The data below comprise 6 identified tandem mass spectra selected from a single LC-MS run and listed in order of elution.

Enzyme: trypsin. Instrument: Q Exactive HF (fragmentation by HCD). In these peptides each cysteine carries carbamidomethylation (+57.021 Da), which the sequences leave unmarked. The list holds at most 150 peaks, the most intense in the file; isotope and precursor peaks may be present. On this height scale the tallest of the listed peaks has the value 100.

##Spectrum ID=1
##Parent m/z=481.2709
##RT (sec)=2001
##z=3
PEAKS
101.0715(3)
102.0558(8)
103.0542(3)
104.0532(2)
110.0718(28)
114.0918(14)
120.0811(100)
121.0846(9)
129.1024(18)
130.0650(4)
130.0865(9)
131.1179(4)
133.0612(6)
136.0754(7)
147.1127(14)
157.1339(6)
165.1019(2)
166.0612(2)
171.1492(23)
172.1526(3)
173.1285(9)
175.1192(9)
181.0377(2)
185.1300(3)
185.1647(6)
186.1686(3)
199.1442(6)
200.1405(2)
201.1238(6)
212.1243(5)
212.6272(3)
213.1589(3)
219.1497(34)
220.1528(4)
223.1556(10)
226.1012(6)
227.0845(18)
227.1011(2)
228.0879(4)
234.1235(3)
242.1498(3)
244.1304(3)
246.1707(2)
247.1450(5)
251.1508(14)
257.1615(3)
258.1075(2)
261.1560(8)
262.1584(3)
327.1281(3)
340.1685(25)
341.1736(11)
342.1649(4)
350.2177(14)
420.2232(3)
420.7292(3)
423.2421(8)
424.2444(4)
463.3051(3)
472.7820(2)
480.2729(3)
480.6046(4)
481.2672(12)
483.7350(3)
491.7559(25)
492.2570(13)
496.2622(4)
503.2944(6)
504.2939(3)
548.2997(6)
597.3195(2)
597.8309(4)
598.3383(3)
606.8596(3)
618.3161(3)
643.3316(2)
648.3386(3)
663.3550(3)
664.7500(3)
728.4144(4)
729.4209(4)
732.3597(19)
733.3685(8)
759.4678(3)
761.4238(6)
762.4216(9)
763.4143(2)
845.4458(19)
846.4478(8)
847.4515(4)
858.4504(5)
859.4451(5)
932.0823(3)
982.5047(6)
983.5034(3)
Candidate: FVVLHINDTQVR as its M+1 isotope
Confidence in the match: confident, 99%
Alternatives: none in contention
PTMs: none
Elemental formula: C65H105N19O18
Calculated mass: 1439.7885 Da
Matched intensity: 55%
Order taken from the database: F1-V2, T9-V11
Fragment matches: 101.0715 is imm Q | 110.0718 is imm H | 120.0811 is imm F | 121.0846 is imm F 13C | 171.1492 is int VV-CO | 172.1526 is int VV-CO 13C | 175.1192 is y1 | 185.1647 is int VL-CO | 199.1442 is int VV | 213.1589 is int VL | 219.1497 is a2 | 220.1528 is a2 13C | 223.1556 is int LH-CO | 247.1450 is b2 | 251.1508 is int LH | 257.1615 is y2-NH3 | 350.2177 is int VLH | 463.3051 is int VLHI | 491.7559 is y8^2 | 492.2570 is y8^2 13C | 503.2944 is y4 | 504.2939 is y4 13C | 548.2997 is y9^2 | 597.8309 is y10^2 | 598.3383 is y10^2 13C | 618.3161 is y5 | 732.3597 is y6 | 733.3685 is y6 13C | 845.4458 is y7 | 846.4478 is y7 13C | 847.4515 is y7 13C2 | 982.5047 is y8 | 983.5034 is y8 13C

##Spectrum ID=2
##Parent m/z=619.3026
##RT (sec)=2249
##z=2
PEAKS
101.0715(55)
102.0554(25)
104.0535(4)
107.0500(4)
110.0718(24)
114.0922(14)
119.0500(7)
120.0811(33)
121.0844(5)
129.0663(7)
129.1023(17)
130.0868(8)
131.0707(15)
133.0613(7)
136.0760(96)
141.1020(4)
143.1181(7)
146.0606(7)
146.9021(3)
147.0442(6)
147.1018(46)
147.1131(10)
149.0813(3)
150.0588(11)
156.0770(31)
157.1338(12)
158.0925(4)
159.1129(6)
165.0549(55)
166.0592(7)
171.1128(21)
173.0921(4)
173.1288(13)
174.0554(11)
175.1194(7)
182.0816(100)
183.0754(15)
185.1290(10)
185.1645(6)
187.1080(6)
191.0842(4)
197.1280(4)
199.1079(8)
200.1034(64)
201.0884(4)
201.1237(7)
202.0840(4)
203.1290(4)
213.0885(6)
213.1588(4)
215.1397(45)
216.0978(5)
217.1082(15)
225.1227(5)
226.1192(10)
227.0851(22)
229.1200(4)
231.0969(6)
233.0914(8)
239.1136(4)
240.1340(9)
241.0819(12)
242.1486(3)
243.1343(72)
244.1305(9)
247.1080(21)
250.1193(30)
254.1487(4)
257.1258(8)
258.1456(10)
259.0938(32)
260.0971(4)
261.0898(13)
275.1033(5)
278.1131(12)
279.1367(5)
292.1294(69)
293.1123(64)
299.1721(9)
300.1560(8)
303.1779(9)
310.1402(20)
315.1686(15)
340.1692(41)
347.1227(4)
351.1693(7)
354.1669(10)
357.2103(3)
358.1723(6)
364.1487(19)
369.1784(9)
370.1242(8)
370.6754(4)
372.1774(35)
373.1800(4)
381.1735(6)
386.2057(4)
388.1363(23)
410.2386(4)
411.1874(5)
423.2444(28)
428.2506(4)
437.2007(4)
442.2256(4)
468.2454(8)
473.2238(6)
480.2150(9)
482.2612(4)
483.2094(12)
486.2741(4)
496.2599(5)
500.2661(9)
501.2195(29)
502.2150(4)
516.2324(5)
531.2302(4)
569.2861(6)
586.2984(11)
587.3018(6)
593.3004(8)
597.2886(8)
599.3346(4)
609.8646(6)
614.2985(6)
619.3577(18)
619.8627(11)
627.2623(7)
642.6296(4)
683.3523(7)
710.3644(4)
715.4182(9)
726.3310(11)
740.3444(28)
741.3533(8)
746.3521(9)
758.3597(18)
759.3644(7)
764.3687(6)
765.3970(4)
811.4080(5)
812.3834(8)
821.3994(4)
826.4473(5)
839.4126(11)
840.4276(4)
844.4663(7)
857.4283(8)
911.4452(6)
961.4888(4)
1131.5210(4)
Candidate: IEEELGSVAQY
Confidence in the match: confident, 99%
Alternatives: none in contention
PTMs: none
Elemental formula: C54H84N12O21
Calculated mass: 1236.5874 Da
Matched intensity: 43%
Order taken from the database: I1-E2, G6-S7
Fragment matches: 101.0715 is imm Q | 102.0554 is imm E | 136.0760 is imm Y | 182.0816 is y1 | 215.1397 is a2 | 225.1227 is b2-H2O | 226.1192 is int GSV-H2O | 240.1340 is int LGS-H2O | 243.1343 is b2 | 244.1305 is int GSV | 258.1456 is int LGS | 292.1294 is y2-H2O | 293.1123 is y2-NH3 | 299.1721 is int VAQ | 300.1560 is int ELG | 310.1402 is y2 | 315.1686 is int GSVA | 354.1669 is b3-H2O | 364.1487 is y3-NH3 | 370.1242 is int EEE-H2O | 372.1774 is b3 | 373.1800 is b3 13C | 381.1735 is y3 | 386.2057 is int SVAQ | 388.1363 is int EEE | 473.2238 is a4 | 483.2094 is b4-H2O | 501.2195 is b4 | 614.2985 is b5 | 740.3444 is b7-H2O | 741.3533 is b7-H2O 13C | 758.3597 is b7 | 759.3644 is b7 13C | 839.4126 is b8-H2O | 857.4283 is b8

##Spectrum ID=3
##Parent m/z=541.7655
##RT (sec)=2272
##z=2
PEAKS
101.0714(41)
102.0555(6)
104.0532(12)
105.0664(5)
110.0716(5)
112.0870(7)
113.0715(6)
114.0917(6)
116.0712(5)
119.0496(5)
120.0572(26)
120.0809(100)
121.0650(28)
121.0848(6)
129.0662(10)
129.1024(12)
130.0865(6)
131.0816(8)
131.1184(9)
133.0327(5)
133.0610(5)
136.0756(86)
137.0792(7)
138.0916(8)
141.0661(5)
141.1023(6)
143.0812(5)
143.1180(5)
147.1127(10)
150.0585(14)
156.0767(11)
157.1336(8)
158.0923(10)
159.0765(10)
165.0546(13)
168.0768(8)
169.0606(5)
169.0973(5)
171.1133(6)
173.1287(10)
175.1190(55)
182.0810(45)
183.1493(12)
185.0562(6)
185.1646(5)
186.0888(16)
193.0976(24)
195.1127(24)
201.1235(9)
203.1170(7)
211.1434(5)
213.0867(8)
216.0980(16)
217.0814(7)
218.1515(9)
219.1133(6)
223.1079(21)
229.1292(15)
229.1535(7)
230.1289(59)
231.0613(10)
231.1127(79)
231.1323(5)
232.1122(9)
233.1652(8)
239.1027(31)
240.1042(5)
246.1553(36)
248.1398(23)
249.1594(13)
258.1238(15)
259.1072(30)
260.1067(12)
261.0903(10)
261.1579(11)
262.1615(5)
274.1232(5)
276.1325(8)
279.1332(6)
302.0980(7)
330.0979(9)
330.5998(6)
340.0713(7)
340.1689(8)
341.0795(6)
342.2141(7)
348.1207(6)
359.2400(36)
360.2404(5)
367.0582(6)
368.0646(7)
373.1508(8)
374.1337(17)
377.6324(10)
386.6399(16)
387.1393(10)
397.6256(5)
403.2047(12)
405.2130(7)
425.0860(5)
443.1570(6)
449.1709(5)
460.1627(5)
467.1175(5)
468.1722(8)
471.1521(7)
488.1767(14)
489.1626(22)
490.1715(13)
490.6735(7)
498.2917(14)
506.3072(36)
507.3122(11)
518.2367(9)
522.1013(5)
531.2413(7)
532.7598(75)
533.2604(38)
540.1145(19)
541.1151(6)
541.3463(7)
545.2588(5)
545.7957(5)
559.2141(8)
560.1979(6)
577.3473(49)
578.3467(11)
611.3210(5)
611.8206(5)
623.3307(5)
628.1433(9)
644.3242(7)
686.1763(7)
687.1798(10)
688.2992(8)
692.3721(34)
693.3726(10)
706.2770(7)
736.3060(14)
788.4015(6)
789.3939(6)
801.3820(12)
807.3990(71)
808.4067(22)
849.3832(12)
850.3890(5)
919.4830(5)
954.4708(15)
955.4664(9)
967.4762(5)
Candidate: QFDDAFLAR
Confidence in the match: confident, 99%
Alternatives: none in contention
PTMs: none
Elemental formula: C49H71N13O15
Calculated mass: 1081.5193 Da
Matched intensity: 43%
Order taken from the database: none
Fragment matches: 101.0714 is a1 | 112.0870 is imm R-NH3 | 120.0809 is imm F | 121.0848 is imm F 13C | 158.0923 is y1-NH3 | 175.1190 is y1 | 219.1133 is int AF | 229.1292 is y2-NH3 | 231.0613 is int DD | 233.1652 is int FL-CO | 246.1553 is y2 | 248.1398 is a2 | 258.1238 is b2-H2O | 259.1072 is b2-NH3 | 261.1579 is int FL | 262.1615 is int FL 13C | 276.1325 is b2 | 302.0980 is int DDA | 342.2141 is y3-NH3 | 359.2400 is y3 | 360.2404 is y3 13C | 373.1508 is b3-H2O | 374.1337 is b3-NH3 | 488.1767 is b4-H2O | 489.1626 is b4-NH3 | 506.3072 is y4 | 507.3122 is y4 13C | 532.7598 is parent-H2O^2 | 533.2604 is parent-H2O^2 13C | 559.2141 is b5-H2O | 560.1979 is b5-NH3 | 577.3473 is y5 | 578.3467 is y5 13C | 692.3721 is y6 | 693.3726 is y6 13C | 706.2770 is b6-H2O | 789.3939 is y7-H2O | 807.3990 is y7 | 808.4067 is y7 13C | 954.4708 is y8 | 955.4664 is y8 13C

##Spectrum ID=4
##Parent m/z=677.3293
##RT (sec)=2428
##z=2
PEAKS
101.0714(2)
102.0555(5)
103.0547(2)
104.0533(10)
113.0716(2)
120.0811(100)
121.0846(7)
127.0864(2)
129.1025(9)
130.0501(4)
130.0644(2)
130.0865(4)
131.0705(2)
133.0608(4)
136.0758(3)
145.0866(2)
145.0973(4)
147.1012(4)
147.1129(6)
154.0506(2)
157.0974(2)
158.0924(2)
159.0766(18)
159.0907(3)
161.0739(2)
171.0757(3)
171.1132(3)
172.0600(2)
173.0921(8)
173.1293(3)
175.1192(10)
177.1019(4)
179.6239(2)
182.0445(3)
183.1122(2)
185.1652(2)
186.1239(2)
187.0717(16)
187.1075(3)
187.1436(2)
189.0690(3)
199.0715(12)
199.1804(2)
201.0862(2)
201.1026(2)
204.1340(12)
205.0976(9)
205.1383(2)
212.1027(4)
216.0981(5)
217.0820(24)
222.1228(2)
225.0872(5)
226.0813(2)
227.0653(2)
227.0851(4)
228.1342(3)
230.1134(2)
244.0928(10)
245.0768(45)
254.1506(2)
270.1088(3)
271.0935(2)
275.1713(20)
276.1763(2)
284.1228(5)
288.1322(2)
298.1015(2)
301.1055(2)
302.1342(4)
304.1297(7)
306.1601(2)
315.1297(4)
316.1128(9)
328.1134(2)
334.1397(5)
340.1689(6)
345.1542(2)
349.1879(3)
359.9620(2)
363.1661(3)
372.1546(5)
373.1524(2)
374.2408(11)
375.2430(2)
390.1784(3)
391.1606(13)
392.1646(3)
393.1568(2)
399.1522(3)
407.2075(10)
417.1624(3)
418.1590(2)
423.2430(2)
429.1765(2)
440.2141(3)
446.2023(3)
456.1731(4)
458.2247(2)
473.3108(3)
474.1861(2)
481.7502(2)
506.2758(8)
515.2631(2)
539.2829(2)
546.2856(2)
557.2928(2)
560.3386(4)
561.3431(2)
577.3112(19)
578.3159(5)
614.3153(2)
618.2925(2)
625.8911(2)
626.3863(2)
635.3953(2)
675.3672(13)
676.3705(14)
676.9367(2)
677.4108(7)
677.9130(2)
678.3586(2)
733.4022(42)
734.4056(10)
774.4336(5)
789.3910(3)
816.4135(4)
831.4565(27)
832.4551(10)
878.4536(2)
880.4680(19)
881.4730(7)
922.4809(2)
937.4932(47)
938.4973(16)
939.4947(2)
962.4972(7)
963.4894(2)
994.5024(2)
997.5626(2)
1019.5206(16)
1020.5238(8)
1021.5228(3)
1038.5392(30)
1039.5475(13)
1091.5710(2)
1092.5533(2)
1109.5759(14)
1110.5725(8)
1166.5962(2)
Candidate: N(deam)EATGFGVAVTMR
Confidence in the match: confident, 98%
Alternatives: none in contention
PTMs: deamidation on N1
Elemental formula: C57H92N16O20S
Calculated mass: 1352.6395 Da
Matched intensity: 58%
Order taken from the database: N1-E2, G7-V8
Fragment matches: 102.0555 is imm E | 104.0533 is imm M | 120.0811 is imm F | 121.0846 is imm F 13C | 129.1025 is int GV-CO | 145.0973 is int AT-CO | 157.0974 is int GV | 158.0924 is y1-NH3 | 159.0766 is int TG | 171.1132 is int VA | 173.0921 is int AT | 175.1192 is y1 | 177.1019 is int GF-CO | 201.0862 is int EA | 205.0976 is int GF | 212.1027 is int ATG-H2O | 217.0820 is a2 | 227.0653 is b2-H2O | 228.1342 is int GVA | 230.1134 is int ATG | 245.0768 is b2 | 284.1228 is int EAT-H2O | 298.1015 is b3-H2O | 302.1342 is int EAT | 306.1601 is y2 | 316.1128 is b3 | 363.1661 is int TGFG | 390.1784 is y3-NH3 | 399.1522 is b4-H2O | 407.2075 is y3 | 417.1624 is b4 | 456.1731 is b5-H2O | 474.1861 is b5 | 506.2758 is y4 | 546.2856 is y11-H2O^2 | 577.3112 is y5 | 578.3159 is y5 13C | 733.4022 is y7 | 734.4056 is y7 13C | 880.4680 is y8 | 881.4730 is y8 13C | 937.4932 is y9 | 938.4973 is y9 13C | 939.4947 is y9 13C2 | 1038.5392 is y10 | 1039.5475 is y10 13C | 1091.5710 is y11-H2O | 1092.5533 is y11-NH3 | 1109.5759 is y11 | 1110.5725 is y11 13C

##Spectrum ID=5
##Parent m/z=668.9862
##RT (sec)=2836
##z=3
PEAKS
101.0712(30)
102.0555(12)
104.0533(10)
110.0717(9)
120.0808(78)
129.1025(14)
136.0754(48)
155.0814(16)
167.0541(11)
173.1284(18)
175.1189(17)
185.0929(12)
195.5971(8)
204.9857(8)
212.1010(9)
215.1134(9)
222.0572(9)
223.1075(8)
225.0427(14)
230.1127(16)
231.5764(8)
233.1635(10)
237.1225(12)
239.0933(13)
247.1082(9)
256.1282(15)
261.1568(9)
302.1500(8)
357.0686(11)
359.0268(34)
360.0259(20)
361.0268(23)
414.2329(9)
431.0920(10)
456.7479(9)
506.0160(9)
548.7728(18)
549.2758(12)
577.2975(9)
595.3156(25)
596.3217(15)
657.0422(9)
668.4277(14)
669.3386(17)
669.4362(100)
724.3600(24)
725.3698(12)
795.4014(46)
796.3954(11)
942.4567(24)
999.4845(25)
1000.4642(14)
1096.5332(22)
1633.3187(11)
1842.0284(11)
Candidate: YTQAISMNPGFAESYLGR
Confidence in the match: fairly confident, 90%
Alternatives: none in contention
PTMs: none
Elemental formula: C89H133N23O28S
Calculated mass: 2003.9411 Da
Matched intensity: 52%
Order taken from the database: Y1-I5, S6-N8, S14-G17
Fragment matches: 101.0712 is imm Q | 102.0555 is imm E | 104.0533 is imm M | 120.0808 is imm F | 136.0754 is imm Y | 155.0814 is int PG | 175.1189 is y1 | 212.1010 is int NP | 215.1134 is y2-NH3 | 230.1127 is int TQ | 237.1225 is a2 | 247.1082 is b2-H2O | 302.1500 is int PGF | 414.2329 is int TQAI | 548.7728 is y10^2 | 549.2758 is y10^2 13C | 577.2975 is b5 | 595.3156 is y5 | 596.3217 is y5 13C | 724.3600 is y6 | 725.3698 is y6 13C | 795.4014 is y7 | 942.4567 is y8 | 999.4845 is y9 | 1096.5332 is y10

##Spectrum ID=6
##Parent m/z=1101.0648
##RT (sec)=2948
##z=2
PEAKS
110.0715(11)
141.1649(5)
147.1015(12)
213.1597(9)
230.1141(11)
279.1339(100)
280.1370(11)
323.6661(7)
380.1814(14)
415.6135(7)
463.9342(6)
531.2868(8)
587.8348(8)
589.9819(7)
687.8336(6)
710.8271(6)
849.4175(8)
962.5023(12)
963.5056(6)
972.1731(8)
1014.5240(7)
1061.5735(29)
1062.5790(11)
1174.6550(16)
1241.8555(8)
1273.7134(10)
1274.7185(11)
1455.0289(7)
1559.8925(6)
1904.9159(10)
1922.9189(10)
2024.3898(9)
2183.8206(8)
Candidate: IAHTNPNTLVIVDNTFATPY
Confidence in the match: fairly confident, 90%
Alternatives: none in contention
PTMs: none
Elemental formula: C100H153N25O31
Calculated mass: 2200.1164 Da
Matched intensity: 65%
Order taken from the database: I1-T8, D13-A17, P19-Y20
Fragment matches: 110.0715 is imm H | 213.1597 is int LV | 279.1339 is y2 | 280.1370 is y2 13C | 380.1814 is y3 | 531.2868 is b10^2 | 587.8348 is b11^2 | 849.4175 is b8 | 962.5023 is b9 | 963.5056 is b9 13C | 1061.5735 is b10 | 1062.5790 is b10 13C | 1174.6550 is b11 | 1273.7134 is b12 | 1274.7185 is b12 13C